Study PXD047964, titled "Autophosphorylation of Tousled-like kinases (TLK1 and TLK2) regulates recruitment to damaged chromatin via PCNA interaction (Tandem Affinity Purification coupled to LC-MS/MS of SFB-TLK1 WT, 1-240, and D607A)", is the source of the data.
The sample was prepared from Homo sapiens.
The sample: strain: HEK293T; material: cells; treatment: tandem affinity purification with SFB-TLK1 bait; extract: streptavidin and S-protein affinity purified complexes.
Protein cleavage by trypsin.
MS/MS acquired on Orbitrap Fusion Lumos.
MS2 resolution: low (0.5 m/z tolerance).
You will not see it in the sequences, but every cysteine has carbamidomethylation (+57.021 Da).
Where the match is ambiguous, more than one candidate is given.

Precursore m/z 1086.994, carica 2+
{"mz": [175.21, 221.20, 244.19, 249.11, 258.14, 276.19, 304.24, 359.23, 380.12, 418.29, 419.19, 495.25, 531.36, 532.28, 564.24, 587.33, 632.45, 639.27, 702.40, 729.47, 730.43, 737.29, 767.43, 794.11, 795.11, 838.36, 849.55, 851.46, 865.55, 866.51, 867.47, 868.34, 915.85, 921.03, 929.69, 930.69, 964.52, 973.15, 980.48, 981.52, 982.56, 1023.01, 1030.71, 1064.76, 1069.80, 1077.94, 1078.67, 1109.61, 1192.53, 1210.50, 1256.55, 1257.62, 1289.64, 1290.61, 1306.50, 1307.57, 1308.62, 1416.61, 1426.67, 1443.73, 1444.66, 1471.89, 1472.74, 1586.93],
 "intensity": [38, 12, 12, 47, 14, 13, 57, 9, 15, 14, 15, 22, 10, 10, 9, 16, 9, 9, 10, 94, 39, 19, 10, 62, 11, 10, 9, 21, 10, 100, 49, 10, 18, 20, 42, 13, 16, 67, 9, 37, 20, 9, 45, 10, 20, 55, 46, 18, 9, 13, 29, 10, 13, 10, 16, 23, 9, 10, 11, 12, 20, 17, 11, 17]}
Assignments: 866.51 -> y7, 729.47 -> y6, 973.15 -> y16^2, 794.11 -> y13^2, 304.24 -> y2, 1077.94 -> precursor-H2O^2, 867.47 -> y7+i, 1030.71 -> y17^2, 730.43 -> y6+i, 175.21 -> y1, 981.52 -> y8, 1256.55 -> y10, 1307.57 -> b11, 851.46 -> y14^2, 982.56 -> y8+i, 1444.66 -> b12, 1109.61 -> y9, 1586.93 -> y13, 1471.89 -> y12, 587.33 -> b5, 964.52 -> y8-NH3, 418.29 -> y3, 1289.64 -> b11-H2O, 1426.67 -> b12-H2O, 1472.74 -> y12+i, 1416.61 -> a12, 702.40 -> b6, 1257.62 -> y10+i, 531.36 -> y4, 632.45 -> y5, 1308.62 -> b11+i, 1192.53 -> b10, 849.55 -> y7-NH3
Possible sequences:
#1 IN(deam)NEDN(deam)SQFKDHPTLNER (low, 60%)
#2 IN(deam)NEDNSQ(deam)FKDHPTLNER (very low, 20%)
#3 INN(deam)EDN(deam)SQFKDHPTLNER (very low, 10%)
#4 INN(deam)EDNSQ(deam)FKDHPTLNER (very low, 5%)
The site of the modification is ambiguous.
Protein: Serine/threonine-protein kinase tousled-like 1 (TLK1, Q9UKI8); Neutral mass: 2171.973 Da